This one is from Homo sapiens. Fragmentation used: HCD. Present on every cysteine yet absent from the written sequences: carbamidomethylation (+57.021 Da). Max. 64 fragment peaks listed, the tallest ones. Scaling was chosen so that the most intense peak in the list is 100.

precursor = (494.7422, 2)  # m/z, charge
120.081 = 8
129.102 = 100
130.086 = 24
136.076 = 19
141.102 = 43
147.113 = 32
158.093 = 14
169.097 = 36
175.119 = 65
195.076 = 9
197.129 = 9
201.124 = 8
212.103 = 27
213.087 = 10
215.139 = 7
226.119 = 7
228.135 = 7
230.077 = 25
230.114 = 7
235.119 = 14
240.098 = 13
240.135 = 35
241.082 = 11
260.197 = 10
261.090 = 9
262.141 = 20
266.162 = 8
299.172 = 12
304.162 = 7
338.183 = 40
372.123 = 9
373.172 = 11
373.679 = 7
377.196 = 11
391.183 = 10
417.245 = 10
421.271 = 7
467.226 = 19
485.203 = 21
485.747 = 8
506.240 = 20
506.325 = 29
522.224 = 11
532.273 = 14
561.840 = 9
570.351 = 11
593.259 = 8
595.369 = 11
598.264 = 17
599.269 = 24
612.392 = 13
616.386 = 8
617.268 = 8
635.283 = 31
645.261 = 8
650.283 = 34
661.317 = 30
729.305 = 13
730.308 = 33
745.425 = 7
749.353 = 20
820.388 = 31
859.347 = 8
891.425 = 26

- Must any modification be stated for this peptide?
  The answer is no.

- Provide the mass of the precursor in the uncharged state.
  That works out to 987.470 Da: (m/z − 1.00728) × 2.

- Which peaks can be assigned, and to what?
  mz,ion
129.102,y1-H2O
141.102,a2
169.097,b2
240.135,b3
650.283,y6
147.113,y1
820.388,y8
891.425,y9
130.086,y1-NH3
749.353,y7
262.141,y2
299.172,AAVG internal
373.172,y3-H2O
522.224,y4
391.183,y3
593.259,y5
228.135,AVG internal

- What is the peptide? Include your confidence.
  PAAVGAMEDK
How sure: near certain

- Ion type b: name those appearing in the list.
  b2 and b3.

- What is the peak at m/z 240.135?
  The ion at m/z 240.135 is b3, corresponding to the first 3 residues (PAA), charge 1+.

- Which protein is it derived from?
  Testin (TES, Q9UGI8), residues 216 to 225.

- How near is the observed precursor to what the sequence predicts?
  Since the calculated m/z is 494.7420, the error works out to +0.3 ppm.